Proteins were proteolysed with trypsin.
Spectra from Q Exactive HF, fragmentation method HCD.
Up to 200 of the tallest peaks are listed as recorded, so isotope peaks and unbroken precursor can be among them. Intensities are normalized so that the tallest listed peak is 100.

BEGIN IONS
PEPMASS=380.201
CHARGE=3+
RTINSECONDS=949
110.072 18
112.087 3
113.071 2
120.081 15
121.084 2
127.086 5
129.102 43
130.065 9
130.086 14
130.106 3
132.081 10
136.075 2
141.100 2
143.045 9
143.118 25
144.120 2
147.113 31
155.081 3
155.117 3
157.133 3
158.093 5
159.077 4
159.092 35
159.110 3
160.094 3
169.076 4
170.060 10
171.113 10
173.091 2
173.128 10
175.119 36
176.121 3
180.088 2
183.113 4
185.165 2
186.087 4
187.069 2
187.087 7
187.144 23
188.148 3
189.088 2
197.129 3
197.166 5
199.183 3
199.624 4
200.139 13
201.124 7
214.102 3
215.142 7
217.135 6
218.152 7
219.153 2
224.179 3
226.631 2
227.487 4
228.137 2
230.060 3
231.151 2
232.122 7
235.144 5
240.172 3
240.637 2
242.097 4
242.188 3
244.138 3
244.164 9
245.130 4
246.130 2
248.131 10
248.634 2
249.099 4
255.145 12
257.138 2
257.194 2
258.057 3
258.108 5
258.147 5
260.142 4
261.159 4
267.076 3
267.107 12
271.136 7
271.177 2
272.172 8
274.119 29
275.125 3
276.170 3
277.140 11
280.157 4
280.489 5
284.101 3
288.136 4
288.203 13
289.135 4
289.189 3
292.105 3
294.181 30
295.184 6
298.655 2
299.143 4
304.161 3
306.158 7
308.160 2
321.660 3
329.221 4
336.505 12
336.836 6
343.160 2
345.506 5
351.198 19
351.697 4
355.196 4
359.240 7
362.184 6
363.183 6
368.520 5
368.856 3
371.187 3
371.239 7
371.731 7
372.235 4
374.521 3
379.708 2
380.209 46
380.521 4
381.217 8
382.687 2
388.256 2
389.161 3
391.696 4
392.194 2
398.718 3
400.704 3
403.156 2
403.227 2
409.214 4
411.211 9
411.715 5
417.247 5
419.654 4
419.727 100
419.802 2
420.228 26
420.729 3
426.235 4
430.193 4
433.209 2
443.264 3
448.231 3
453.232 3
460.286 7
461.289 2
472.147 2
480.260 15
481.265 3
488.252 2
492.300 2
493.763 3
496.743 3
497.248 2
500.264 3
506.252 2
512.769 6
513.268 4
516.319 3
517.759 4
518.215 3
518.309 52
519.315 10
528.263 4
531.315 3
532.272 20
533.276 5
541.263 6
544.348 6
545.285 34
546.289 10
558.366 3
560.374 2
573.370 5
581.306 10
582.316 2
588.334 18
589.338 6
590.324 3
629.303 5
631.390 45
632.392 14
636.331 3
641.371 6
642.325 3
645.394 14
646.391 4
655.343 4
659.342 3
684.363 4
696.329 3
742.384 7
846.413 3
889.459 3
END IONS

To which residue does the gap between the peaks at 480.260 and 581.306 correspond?
They sit 101.046 apart, and that matches threonine (T) (residue mass 101.048).

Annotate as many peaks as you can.
147.11 -> y(1) +K, 294.18 -> y(2) +F, 480.26 -> y(3) +W, 240.64 -> y(3)^2, 581.31 -> y(4) +T, 696.33 -> y(5) +D, 257.19 -> b(2) +KK, 129.10 -> b(2)^2, 443.26 -> b(4) +DA, 659.34 -> b(6) +DT, 496.74 -> b(8)^2 +WF, 130.09 -> y(1)-17, 276.17 -> y(2)-18, 232.12 -> y(3)-17^2, 240.17 -> b(2)-17, 355.20 -> b(3)-17, 426.24 -> b(4)-17, 541.26 -> b(5)-17, 271.14 -> b(5)-17^2, 321.66 -> b(6)-17^2, 430.19 -> int. KDAD, 120.08 -> imm. F, 159.09 -> imm. W, 121.08 -> imm. F iso1, 160.09 -> imm. W iso1, 295.18 -> y(2) iso1, 481.27 -> y(3) iso1, 497.25 -> b(8)^2 iso1

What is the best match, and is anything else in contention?
KKDADTWFK
Confidence in the match: 99%
Next best: nothing close

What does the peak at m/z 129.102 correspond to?
Identity of m/z 129.102: b(2)^2 - the first 2 residues (KK), charge 2+.

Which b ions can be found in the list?
b2, b4, b6 and b8.

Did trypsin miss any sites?
n = 2; after K1 and K2.